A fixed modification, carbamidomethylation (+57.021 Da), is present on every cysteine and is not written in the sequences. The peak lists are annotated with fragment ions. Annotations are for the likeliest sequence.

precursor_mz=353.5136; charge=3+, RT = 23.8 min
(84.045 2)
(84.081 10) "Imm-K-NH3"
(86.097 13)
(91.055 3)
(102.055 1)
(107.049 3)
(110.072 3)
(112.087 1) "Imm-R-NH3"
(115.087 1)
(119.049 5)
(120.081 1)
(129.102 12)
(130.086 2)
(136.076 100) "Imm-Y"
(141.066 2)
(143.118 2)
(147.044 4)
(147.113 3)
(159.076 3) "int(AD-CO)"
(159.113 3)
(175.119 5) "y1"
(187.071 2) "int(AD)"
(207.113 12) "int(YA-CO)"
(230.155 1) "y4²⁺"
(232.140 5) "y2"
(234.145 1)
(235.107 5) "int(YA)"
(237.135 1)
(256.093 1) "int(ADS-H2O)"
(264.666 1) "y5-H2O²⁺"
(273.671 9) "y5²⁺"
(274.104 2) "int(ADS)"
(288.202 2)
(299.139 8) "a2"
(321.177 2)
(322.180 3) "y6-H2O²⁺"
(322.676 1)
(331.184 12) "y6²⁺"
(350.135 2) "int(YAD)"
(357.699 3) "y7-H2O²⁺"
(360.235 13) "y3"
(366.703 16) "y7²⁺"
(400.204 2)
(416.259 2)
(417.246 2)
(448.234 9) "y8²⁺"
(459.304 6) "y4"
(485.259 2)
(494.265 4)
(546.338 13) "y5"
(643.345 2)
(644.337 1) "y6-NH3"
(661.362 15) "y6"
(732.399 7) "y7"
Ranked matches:
  YYADSVKGR (99%)
PTMs: none | Explained intensity: 76% | Bonds covered: 8 of 8 | Order not shown by the fragments: none

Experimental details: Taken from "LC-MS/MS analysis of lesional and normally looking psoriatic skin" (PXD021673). Sample: Homo sapiens. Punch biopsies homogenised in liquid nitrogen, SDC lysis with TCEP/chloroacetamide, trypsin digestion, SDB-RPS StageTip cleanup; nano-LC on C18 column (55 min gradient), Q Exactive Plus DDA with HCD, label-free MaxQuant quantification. Conditions of this sample: material: healthy skin; clinical group: healthy volunteer. The sample was digested using trypsin. How were the ions fragmented? By HCD.